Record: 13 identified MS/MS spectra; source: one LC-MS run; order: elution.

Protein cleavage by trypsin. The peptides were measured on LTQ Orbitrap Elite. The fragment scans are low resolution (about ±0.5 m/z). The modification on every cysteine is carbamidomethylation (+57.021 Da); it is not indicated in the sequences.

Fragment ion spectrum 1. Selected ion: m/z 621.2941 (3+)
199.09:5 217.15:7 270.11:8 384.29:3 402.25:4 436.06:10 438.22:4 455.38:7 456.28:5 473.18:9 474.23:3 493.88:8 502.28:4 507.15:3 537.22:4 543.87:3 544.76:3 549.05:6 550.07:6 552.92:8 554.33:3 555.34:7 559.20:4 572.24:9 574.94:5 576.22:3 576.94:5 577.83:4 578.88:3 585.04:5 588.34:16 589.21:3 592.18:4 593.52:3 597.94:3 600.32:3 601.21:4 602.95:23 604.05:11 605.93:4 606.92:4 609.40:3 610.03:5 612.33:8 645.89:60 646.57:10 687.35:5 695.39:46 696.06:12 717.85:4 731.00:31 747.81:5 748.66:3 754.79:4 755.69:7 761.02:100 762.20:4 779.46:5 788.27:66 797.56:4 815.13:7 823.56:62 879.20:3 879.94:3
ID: DTANAVDATQDAGRSVDR
Probability: 0.99
Explained peaks:
199.09 5 b2-H2O
217.15 7 b2
270.11 8 b3-H2O
384.29 3 ?
402.25 4 b4
436.06 10 ?
438.22 4 ?
455.38 7 ?
456.28 5 ?
473.18 9 b5
474.23 3 b5 iso1
493.88 8 ?
502.28 4 y9++
507.15 3 ?
537.22 4 ?
543.87 3 ?
544.76 3 ?
549.05 6 ?
550.07 6 ?
552.92 8 y10++
554.33 3 ?
555.34 7 ?
559.20 4 ?
572.24 9 b6
574.94 5 ?
576.22 3 ?
576.94 5 ?
577.83 4 ?
578.88 3 ?
585.04 5 ?
588.34 16 y11++
589.21 3 ?
592.18 4 ?
593.52 3 ?
597.94 3 ?
600.32 3 ?
601.21 4 ?
602.95 23 ?
604.05 11 ?
605.93 4 ?
606.92 4 ?
609.40 3 ?
610.03 5 ?
612.33 8 ?
645.89 60 y12++
646.57 10 ?
687.35 5 b7
695.39 46 y13++
696.06 12 ?
717.85 4 ?
731.00 31 y14++
747.81 5 ?
748.66 3 ?
754.79 4 ?
755.69 7 ?
761.02 100 ?
762.20 4 ?
779.46 5 ?
788.27 66 y15++
797.56 4 ?
815.13 7 ?
823.56 62 y16++
879.20 3 ?
879.94 3 ?

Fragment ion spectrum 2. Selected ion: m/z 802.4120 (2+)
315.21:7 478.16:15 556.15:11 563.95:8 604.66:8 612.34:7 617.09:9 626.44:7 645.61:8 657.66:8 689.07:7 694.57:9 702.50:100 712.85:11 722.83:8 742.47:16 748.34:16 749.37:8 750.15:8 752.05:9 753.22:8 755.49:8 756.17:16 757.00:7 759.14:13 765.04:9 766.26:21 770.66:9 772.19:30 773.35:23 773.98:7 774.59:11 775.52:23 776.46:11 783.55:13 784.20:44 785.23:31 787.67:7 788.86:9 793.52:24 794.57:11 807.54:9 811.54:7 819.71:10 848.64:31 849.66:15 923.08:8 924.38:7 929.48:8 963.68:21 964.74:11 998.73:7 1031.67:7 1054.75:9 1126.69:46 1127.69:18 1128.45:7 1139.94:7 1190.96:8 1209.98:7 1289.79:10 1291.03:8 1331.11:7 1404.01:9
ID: TVNYYDGQGFIAKK
Probability: 0.99
Explained peaks:
315.21 7 b3
478.16 15 b4
556.15 11 ?
563.95 8 y10++
604.66 8 ?
612.34 7 ?
617.09 9 ?
626.44 7 ?
645.61 8 ?
657.66 8 ?
689.07 7 ?
694.57 9 ?
702.50 100 y12++
712.85 11 ?
722.83 8 ?
742.47 16 ?
748.34 16 ?
749.37 8 ?
750.15 8 ?
752.05 9 y13++
753.22 8 ?
755.49 8 ?
756.17 16 b6
757.00 7 b6 iso1
759.14 13 ?
765.04 9 ?
766.26 21 ?
770.66 9 ?
772.19 30 ?
773.35 23 ?
773.98 7 ?
774.59 11 ?
775.52 23 ?
776.46 11 ?
783.55 13 ?
784.20 44 ?
785.23 31 ?
787.67 7 ?
788.86 9 ?
793.52 24 precursor-H2O++
794.57 11 ?
807.54 9 ?
811.54 7 ?
819.71 10 ?
848.64 31 y8
849.66 15 y8 iso1
923.08 8 ?
924.38 7 b8-NH3
929.48 8 ?
963.68 21 y9
964.74 11 y9 iso1
998.73 7 b9
1031.67 7 ?
1054.75 9 ?
1126.69 46 y10
1127.69 18 y10 iso1
1128.45 7 ?
1139.94 7 ?
1190.96 8 ?
1209.98 7 ?
1289.79 10 y11
1291.03 8 ?
1331.11 7 ?
1404.01 9 y12

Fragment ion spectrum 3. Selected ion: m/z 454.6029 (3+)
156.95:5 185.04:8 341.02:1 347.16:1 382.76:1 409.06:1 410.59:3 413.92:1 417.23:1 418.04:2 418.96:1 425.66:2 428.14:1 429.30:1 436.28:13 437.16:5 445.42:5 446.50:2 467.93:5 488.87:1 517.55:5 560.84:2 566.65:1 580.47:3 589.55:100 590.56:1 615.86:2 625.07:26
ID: LAGSVTAAQFLKR
Probability: 0.99
Explained peaks:
156.95 5 ?
185.04 8 b2
341.02 1 ?
347.16 1 ?
382.76 1 ?
409.06 1 ?
410.59 3 ?
413.92 1 ?
417.23 1 ?
418.04 2 ?
418.96 1 ?
425.66 2 ?
428.14 1 ?
429.30 1 ?
436.28 13 ?
437.16 5 ?
445.42 5 ?
446.50 2 ?
467.93 5 y8++
488.87 1 ?
517.55 5 y9++
560.84 2 ?
566.65 1 ?
580.47 3 y11-H2O++
589.55 100 y11++
590.56 1 ?
615.86 2 ?
625.07 26 y12++

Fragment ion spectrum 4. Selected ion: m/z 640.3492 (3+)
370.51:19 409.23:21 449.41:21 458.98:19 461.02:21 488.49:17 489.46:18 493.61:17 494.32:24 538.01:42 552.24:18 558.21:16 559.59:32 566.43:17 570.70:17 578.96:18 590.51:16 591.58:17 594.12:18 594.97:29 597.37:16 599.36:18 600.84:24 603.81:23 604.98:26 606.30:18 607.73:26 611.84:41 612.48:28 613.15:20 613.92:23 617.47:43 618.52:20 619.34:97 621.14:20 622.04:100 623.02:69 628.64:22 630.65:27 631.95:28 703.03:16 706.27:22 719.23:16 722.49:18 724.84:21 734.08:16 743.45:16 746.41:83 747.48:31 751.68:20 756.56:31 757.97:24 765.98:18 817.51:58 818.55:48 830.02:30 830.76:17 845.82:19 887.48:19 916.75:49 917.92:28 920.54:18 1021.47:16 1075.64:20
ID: M(ox)NKNELVSAVAEKAGLTK
Probability: 0.90
Explained peaks:
370.51 19 ?
409.23 21 ?
449.41 21 ?
458.98 19 y9++
461.02 21 ?
488.49 17 ?
489.46 18 y5
493.61 17 ?
494.32 24 y10++
538.01 42 y11++
552.24 18 ?
558.21 16 ?
559.59 32 ?
566.43 17 ?
570.70 17 ?
578.96 18 ?
590.51 16 ?
591.58 17 ?
594.12 18 ?
594.97 29 ?
597.37 16 ?
599.36 18 ?
600.84 24 ?
603.81 23 ?
604.98 26 ?
606.30 18 ?
607.73 26 ?
611.84 41 ?
612.48 28 ?
613.15 20 ?
613.92 23 ?
617.47 43 y6
618.52 20 y6 iso1
619.34 97 ?
621.14 20 ?
622.04 100 ?
623.02 69 ?
628.64 22 ?
630.65 27 ?
631.95 28 ?
703.03 16 ?
706.27 22 ?
719.23 16 ?
722.49 18 ?
724.84 21 ?
734.08 16 ?
743.45 16 ?
746.41 83 b6 or y7
747.48 31 ?
751.68 20 b14++
756.56 31 ?
757.97 24 ?
765.98 18 ?
817.51 58 y8
818.55 48 ?
830.02 30 ?
830.76 17 ?
845.82 19 ?
887.48 19 ?
916.75 49 y9
917.92 28 y9 iso1
920.54 18 ?
1021.47 16 ?
1075.64 20 ?

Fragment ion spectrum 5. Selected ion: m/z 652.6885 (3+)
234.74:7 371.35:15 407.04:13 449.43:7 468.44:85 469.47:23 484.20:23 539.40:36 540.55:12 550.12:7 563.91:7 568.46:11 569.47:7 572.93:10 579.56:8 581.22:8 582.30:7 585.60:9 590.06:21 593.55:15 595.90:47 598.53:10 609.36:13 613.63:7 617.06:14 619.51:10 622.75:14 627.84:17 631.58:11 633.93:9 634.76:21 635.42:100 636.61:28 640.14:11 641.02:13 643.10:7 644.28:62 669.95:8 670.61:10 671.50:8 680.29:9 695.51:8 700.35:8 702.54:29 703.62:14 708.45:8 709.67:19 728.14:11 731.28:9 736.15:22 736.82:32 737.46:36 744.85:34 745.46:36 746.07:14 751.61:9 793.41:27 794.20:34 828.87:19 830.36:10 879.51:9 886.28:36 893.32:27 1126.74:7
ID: GQNALWTKGGLQYAPPVR
Probability: 0.99
Explained peaks:
234.74 7 y4++
371.35 15 y3
407.04 13 ?
449.43 7 ?
468.44 85 y4
469.47 23 y4 iso1
484.20 23 ?
539.40 36 y5
540.55 12 y5 iso1
550.12 7 ?
563.91 7 b11++
568.46 11 ?
569.47 7 ?
572.93 10 ?
579.56 8 ?
581.22 8 ?
582.30 7 ?
585.60 9 ?
590.06 21 ?
593.55 15 y11++
595.90 47 ?
598.53 10 ?
609.36 13 ?
613.63 7 ?
617.06 14 ?
619.51 10 ?
622.75 14 ?
627.84 17 ?
631.58 11 ?
633.93 9 ?
634.76 21 ?
635.42 100 ?
636.61 28 ?
640.14 11 ?
641.02 13 ?
643.10 7 ?
644.28 62 y12++
669.95 8 ?
670.61 10 ?
671.50 8 ?
680.29 9 ?
695.51 8 ?
700.35 8 b13-H2O++
702.54 29 y6
703.62 14 y6 iso1
708.45 8 ?
709.67 19 b13++
728.14 11 y13-H2O++
731.28 9 ?
736.15 22 b14-H2O++
736.82 32 y13++
737.46 36 ?
744.85 34 b14++
745.46 36 ?
746.07 14 ?
751.61 9 ?
793.41 27 y14++ or b15++
794.20 34 ?
828.87 19 ?
830.36 10 ?
879.51 9 ?
886.28 36 y16++
893.32 27 ?
1126.74 7 b11

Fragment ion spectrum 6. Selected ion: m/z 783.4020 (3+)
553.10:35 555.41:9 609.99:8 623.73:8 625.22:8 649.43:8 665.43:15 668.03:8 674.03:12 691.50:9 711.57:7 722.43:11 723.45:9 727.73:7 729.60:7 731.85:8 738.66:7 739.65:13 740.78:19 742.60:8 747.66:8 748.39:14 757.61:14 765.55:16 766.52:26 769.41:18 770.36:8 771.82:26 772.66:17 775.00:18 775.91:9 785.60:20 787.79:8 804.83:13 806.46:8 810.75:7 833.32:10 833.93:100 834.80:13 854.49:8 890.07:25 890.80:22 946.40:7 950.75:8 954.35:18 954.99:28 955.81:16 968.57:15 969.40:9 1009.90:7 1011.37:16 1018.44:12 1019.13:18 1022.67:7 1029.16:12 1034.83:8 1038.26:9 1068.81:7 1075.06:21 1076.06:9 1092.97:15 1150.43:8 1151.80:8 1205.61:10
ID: QALQEIGIDAELVNNDAAAHQK
Probability: 0.90
Explained peaks:
553.10 35 ?
555.41 9 ?
609.99 8 ?
623.73 8 ?
625.22 8 ?
649.43 8 ?
665.43 15 ?
668.03 8 ?
674.03 12 ?
691.50 9 ?
711.57 7 ?
722.43 11 ?
723.45 9 ?
727.73 7 ?
729.60 7 ?
731.85 8 ?
738.66 7 ?
739.65 13 ?
740.78 19 ?
742.60 8 ?
747.66 8 ?
748.39 14 b14++ or y14++
757.61 14 ?
765.55 16 ?
766.52 26 ?
769.41 18 ?
770.36 8 ?
771.82 26 ?
772.66 17 ?
775.00 18 ?
775.91 9 ?
785.60 20 ?
787.79 8 ?
804.83 13 ?
806.46 8 ?
810.75 7 ?
833.32 10 ?
833.93 100 ?
834.80 13 ?
854.49 8 y8
890.07 25 y17++
890.80 22 ?
946.40 7 ?
950.75 8 b9-H2O or y9-H2O
954.35 18 ?
954.99 28 ?
955.81 16 ?
968.57 15 y9 or b9
969.40 9 ?
1009.90 7 ?
1011.37 16 ?
1018.44 12 ?
1019.13 18 ?
1022.67 7 b10-NH3
1029.16 12 ?
1034.83 8 ?
1038.26 9 ?
1068.81 7 ?
1075.06 21 ?
1076.06 9 ?
1092.97 15 ?
1150.43 8 ?
1151.80 8 b11-NH3
1205.61 10 ?

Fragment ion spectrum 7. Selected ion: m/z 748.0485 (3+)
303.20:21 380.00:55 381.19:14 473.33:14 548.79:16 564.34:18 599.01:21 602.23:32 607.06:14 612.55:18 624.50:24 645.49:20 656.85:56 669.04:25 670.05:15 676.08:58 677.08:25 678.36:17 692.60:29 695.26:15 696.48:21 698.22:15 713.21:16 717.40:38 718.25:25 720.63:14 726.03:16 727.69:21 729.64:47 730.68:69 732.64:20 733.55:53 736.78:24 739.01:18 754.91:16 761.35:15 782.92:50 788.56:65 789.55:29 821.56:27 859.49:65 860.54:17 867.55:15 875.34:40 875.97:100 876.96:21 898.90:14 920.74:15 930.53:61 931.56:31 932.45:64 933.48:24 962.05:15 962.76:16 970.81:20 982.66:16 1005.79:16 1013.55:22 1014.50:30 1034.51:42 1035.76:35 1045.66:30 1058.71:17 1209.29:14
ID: TDYLADVKKYDAAADEAVVGK
Probability: 0.99
Explained peaks:
303.20 21 y3
380.00 55 b3
381.19 14 b3 iso1
473.33 14 y5
548.79 16 ?
564.34 18 b5
599.01 21 ?
602.23 32 y6
607.06 14 ?
612.55 18 ?
624.50 24 ?
645.49 20 ?
656.85 56 b11++
669.04 25 y13++
670.05 15 ?
676.08 58 y19+++
677.08 25 ?
678.36 17 ?
692.60 29 b12++
695.26 15 ?
696.48 21 ?
698.22 15 ?
713.21 16 ?
717.40 38 y7
718.25 25 ?
720.63 14 ?
726.03 16 ?
727.69 21 ?
729.64 47 ?
730.68 69 ?
732.64 20 ?
733.55 53 ?
736.78 24 ?
739.01 18 ?
754.91 16 ?
761.35 15 ?
782.92 50 y15++
788.56 65 y8
789.55 29 y8 iso1
821.56 27 ?
859.49 65 y9
860.54 17 y9 iso1
867.55 15 ?
875.34 40 y17++
875.97 100 ?
876.96 21 ?
898.90 14 ?
920.74 15 ?
930.53 61 y10
931.56 31 y10 iso1
932.45 64 y18++
933.48 24 ?
962.05 15 ?
962.76 16 ?
970.81 20 b18++
982.66 16 ?
1005.79 16 ?
1013.55 22 y19++
1014.50 30 ?
1034.51 42 b9
1035.76 35 ?
1045.66 30 y11
1058.71 17 ?
1209.29 14 ?

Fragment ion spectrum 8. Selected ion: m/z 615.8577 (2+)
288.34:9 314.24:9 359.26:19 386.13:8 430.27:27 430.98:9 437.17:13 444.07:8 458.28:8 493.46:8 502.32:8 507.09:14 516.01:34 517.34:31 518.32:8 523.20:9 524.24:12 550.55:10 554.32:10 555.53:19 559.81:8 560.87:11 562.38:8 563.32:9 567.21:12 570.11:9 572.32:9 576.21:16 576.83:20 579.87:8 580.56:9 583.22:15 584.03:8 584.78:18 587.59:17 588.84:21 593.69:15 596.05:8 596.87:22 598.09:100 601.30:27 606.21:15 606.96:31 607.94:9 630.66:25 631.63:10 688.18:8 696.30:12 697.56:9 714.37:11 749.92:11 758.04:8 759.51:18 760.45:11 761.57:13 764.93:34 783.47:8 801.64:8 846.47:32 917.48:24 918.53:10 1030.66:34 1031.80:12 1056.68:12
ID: TVIASELSAAIR
Probability: 0.99
Explained peaks:
288.34 9 y2
314.24 9 b3
359.26 19 y3
386.13 8 ?
430.27 27 y4
430.98 9 ?
437.17 13 ?
444.07 8 ?
458.28 8 ?
493.46 8 ?
502.32 8 ?
507.09 14 ?
516.01 34 y10++
517.34 31 y5
518.32 8 y5 iso1
523.20 9 ?
524.24 12 ?
550.55 10 ?
554.32 10 ?
555.53 19 ?
559.81 8 ?
560.87 11 ?
562.38 8 ?
563.32 9 ?
567.21 12 ?
570.11 9 ?
572.32 9 ?
576.21 16 ?
576.83 20 ?
579.87 8 ?
580.56 9 ?
583.22 15 ?
584.03 8 ?
584.78 18 ?
587.59 17 ?
588.84 21 ?
593.69 15 ?
596.05 8 ?
596.87 22 ?
598.09 100 ?
601.30 27 b6
606.21 15 ?
606.96 31 precursor-H2O++
607.94 9 ?
630.66 25 ?
631.63 10 ?
688.18 8 ?
696.30 12 ?
697.56 9 ?
714.37 11 b7
749.92 11 ?
758.04 8 ?
759.51 18 y7
760.45 11 ?
761.57 13 ?
764.93 34 ?
783.47 8 b8-H2O
801.64 8 b8
846.47 32 y8
917.48 24 y9
918.53 10 y9 iso1
1030.66 34 y10
1031.80 12 y10 iso1
1056.68 12 b11

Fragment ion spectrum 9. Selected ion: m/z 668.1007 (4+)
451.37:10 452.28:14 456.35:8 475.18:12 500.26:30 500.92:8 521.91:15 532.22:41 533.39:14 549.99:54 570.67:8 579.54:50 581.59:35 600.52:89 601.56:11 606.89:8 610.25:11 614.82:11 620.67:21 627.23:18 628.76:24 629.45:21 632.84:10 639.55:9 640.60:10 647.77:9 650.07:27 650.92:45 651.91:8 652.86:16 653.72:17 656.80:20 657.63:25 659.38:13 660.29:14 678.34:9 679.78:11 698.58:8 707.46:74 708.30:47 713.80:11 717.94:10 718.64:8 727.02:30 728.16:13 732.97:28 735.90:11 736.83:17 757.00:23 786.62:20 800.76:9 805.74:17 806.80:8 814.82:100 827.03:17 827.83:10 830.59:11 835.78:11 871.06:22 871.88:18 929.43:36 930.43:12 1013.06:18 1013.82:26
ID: AGNAKSEDGVLDVTLTVPKELGGDGAR
Probability: 0.99
Explained peaks:
451.37 10 ?
452.28 14 ?
456.35 8 ?
475.18 12 y5
500.26 30 ?
500.92 8 ?
521.91 15 b11++
532.22 41 y6
533.39 14 y6 iso1
549.99 54 y11++
570.67 8 ?
579.54 50 b12++
581.59 35 ?
600.52 89 y12++
601.56 11 ?
606.89 8 ?
610.25 11 ?
614.82 11 ?
620.67 21 ?
627.23 18 ?
628.76 24 b13++
629.45 21 ?
632.84 10 ?
639.55 9 ?
640.60 10 ?
647.77 9 ?
650.07 27 ?
650.92 45 ?
651.91 8 ?
652.86 16 ?
653.72 17 ?
656.80 20 y13++
657.63 25 ?
659.38 13 ?
660.29 14 ?
678.34 9 ?
679.78 11 ?
698.58 8 y14-H2O++
707.46 74 y14++
708.30 47 ?
713.80 11 ?
717.94 10 ?
718.64 8 ?
727.02 30 ?
728.16 13 ?
732.97 28 ?
735.90 11 b15++
736.83 17 ?
757.00 23 y15++
786.62 20 b16++
800.76 9 ?
805.74 17 ?
806.80 8 ?
814.82 100 y16++
827.03 17 ?
827.83 10 ?
830.59 11 ?
835.78 11 ?
871.06 22 y17++
871.88 18 ?
929.43 36 b10
930.43 12 b10 iso1
1013.06 18 b20++
1013.82 26 ?

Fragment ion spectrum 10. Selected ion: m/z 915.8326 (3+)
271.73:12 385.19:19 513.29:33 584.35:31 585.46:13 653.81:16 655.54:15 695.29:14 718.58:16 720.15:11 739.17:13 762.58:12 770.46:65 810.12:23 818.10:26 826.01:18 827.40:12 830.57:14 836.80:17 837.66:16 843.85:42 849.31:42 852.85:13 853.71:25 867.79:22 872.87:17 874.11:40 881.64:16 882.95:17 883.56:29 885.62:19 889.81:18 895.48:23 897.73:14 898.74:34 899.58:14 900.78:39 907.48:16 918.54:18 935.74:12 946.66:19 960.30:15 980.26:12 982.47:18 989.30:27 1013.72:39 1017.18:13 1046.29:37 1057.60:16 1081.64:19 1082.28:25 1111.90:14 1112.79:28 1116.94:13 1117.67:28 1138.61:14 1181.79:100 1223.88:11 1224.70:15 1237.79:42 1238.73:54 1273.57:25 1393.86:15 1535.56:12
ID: VTPADITENPKNIQIVELDAAQLPR
Probability: 0.99
Explained peaks:
271.73 12 ?
385.19 19 y3
513.29 33 y4
584.35 31 y5
585.46 13 y5 iso1
653.81 16 ?
655.54 15 ?
695.29 14 ?
718.58 16 ?
720.15 11 ?
739.17 13 ?
762.58 12 ?
770.46 65 y7
810.12 23 ?
818.10 26 b15++
826.01 18 ?
827.40 12 b8
830.57 14 ?
836.80 17 ?
837.66 16 ?
843.85 42 ?
849.31 42 y23+++
852.85 13 ?
853.71 25 ?
867.79 22 b16++
872.87 17 ?
874.11 40 ?
881.64 16 ?
882.95 17 y24+++
883.56 29 y8
885.62 19 ?
889.81 18 ?
895.48 23 ?
897.73 14 ?
898.74 34 ?
899.58 14 ?
900.78 39 ?
907.48 16 ?
918.54 18 ?
935.74 12 ?
946.66 19 ?
960.30 15 y17++
980.26 12 ?
982.47 18 ?
989.30 27 ?
1013.72 39 ?
1017.18 13 ?
1046.29 37 b19++
1057.60 16 ?
1081.64 19 b20++
1082.28 25 ?
1111.90 14 ?
1112.79 28 ?
1116.94 13 b21++
1117.67 28 ?
1138.61 14 a11
1181.79 100 ?
1223.88 11 ?
1224.70 15 y11
1237.79 42 b23++
1238.73 54 ?
1273.57 25 y23++
1393.86 15 b13
1535.56 12 ?

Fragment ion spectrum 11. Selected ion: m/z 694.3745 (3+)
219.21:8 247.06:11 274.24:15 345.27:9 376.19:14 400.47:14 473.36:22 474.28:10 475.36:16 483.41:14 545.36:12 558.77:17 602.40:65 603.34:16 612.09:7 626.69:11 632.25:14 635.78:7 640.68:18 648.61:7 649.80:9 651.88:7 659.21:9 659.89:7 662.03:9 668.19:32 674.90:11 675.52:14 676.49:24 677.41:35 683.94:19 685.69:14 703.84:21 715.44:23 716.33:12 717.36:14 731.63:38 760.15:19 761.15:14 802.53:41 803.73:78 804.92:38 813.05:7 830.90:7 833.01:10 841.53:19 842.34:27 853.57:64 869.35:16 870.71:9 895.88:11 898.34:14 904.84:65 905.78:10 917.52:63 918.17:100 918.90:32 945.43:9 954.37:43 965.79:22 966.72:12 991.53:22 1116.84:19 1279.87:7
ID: TGQIGDGKIFVYSIEQAVR
Probability: 0.99
Explained peaks:
219.21 8 ?
247.06 11 ?
274.24 15 y2
345.27 9 y3
376.19 14 ?
400.47 14 ?
473.36 22 y4
474.28 10 ?
475.36 16 ?
483.41 14 y8++
545.36 12 ?
558.77 17 b11++
602.40 65 y5
603.34 16 y5 iso1
612.09 7 ?
626.69 11 ?
632.25 14 ?
635.78 7 ?
640.68 18 b12++
648.61 7 ?
649.80 9 ?
651.88 7 ?
659.21 9 ?
659.89 7 ?
662.03 9 ?
668.19 32 ?
674.90 11 b13-H2O++
675.52 14 ?
676.49 24 ?
677.41 35 ?
683.94 19 b13++
685.69 14 ?
703.84 21 ?
715.44 23 y6
716.33 12 y6 iso1
717.36 14 ?
731.63 38 b14-H2O++
760.15 19 ?
761.15 14 ?
802.53 41 y7
803.73 78 ?
804.92 38 ?
813.05 7 y14++
830.90 7 ?
833.01 10 ?
841.53 19 y15++
842.34 27 ?
853.57 64 ?
869.35 16 b16++
870.71 9 ?
895.88 11 ?
898.34 14 y16++
904.84 65 b17++
905.78 10 ?
917.52 63 ?
918.17 100 ?
918.90 32 ?
945.43 9 ?
954.37 43 b18++
965.79 22 ?
966.72 12 ?
991.53 22 ?
1116.84 19 ?
1279.87 7 b12

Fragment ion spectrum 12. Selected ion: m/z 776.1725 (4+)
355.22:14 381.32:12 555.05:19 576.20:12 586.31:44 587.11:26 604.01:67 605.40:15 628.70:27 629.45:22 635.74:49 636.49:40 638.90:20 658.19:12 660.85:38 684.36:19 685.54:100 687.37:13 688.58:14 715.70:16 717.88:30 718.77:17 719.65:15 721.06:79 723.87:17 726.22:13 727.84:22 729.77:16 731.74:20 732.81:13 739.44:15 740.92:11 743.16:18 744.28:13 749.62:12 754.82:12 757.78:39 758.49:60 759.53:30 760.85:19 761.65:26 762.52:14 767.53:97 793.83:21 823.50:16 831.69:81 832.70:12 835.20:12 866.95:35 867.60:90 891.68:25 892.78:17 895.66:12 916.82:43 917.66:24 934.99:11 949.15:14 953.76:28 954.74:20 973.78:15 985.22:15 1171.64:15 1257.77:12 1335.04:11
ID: AIVESGRTDIEVVAINDLGPVETNAHLLR
Probability: 0.90
Explained peaks:
355.22 14 ?
381.32 12 ?
555.05 19 ?
576.20 12 ?
586.31 44 b11++
587.11 26 ?
604.01 67 y11++
605.40 15 ?
628.70 27 ?
629.45 22 ?
635.74 49 b12++
636.49 40 ?
638.90 20 ?
658.19 12 ?
660.85 38 ?
684.36 19 ?
685.54 100 b13++
687.37 13 ?
688.58 14 ?
715.70 16 ?
717.88 30 y13++
718.77 17 ?
719.65 15 ?
721.06 79 b14++
723.87 17 ?
726.22 13 ?
727.84 22 ?
729.77 16 ?
731.74 20 ?
732.81 13 ?
739.44 15 ?
740.92 11 ?
743.16 18 ?
744.28 13 ?
749.62 12 ?
754.82 12 ?
757.78 39 ?
758.49 60 ?
759.53 30 ?
760.85 19 ?
761.65 26 ?
762.52 14 ?
767.53 97 ?
793.83 21 ?
823.50 16 ?
831.69 81 y15++
832.70 12 ?
835.20 12 ?
866.95 35 y16++
867.60 90 ?
891.68 25 ?
892.78 17 ?
895.66 12 ?
916.82 43 y17++
917.66 24 ?
934.99 11 ?
949.15 14 ?
953.76 28 y8
954.74 20 y8 iso1
973.78 15 ?
985.22 15 ?
1171.64 15 b11
1257.77 12 ?
1335.04 11 ?

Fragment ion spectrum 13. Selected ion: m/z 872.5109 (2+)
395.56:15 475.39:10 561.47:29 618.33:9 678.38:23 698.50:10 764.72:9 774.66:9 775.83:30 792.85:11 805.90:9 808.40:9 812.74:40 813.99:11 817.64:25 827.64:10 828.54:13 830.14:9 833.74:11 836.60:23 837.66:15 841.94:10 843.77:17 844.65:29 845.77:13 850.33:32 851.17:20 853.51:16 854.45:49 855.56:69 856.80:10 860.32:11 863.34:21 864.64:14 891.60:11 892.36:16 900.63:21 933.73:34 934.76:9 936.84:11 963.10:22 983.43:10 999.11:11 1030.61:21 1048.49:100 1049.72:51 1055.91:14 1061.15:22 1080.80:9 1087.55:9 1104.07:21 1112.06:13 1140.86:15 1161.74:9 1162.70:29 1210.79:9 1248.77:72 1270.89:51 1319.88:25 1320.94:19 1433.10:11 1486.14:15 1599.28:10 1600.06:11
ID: VLVIASIDGTTLSDVLK
Probability: 0.99
Explained peaks:
395.56 15 ?
475.39 10 ?
561.47 29 y5
618.33 9 ?
678.38 23 ?
698.50 10 ?
764.72 9 ?
774.66 9 ?
775.83 30 ?
792.85 11 ?
805.90 9 ?
808.40 9 ?
812.74 40 ?
813.99 11 ?
817.64 25 ?
827.64 10 ?
828.54 13 ?
830.14 9 ?
833.74 11 ?
836.60 23 ?
837.66 15 ?
841.94 10 ?
843.77 17 ?
844.65 29 ?
845.77 13 ?
850.33 32 ?
851.17 20 ?
853.51 16 ?
854.45 49 ?
855.56 69 ?
856.80 10 ?
860.32 11 ?
863.34 21 ?
864.64 14 ?
891.60 11 ?
892.36 16 ?
900.63 21 ?
933.73 34 y9
934.76 9 y9 iso1
936.84 11 ?
963.10 22 ?
983.43 10 ?
999.11 11 ?
1030.61 21 ?
1048.49 100 ?
1049.72 51 ?
1055.91 14 ?
1061.15 22 ?
1080.80 9 ?
1087.55 9 ?
1104.07 21 ?
1112.06 13 ?
1140.86 15 ?
1161.74 9 y11
1162.70 29 ?
1210.79 9 ?
1248.77 72 y12
1270.89 51 b13
1319.88 25 y13
1320.94 19 y13 iso1
1433.10 11 ?
1486.14 15 ?
1599.28 10 ?
1600.06 11 ?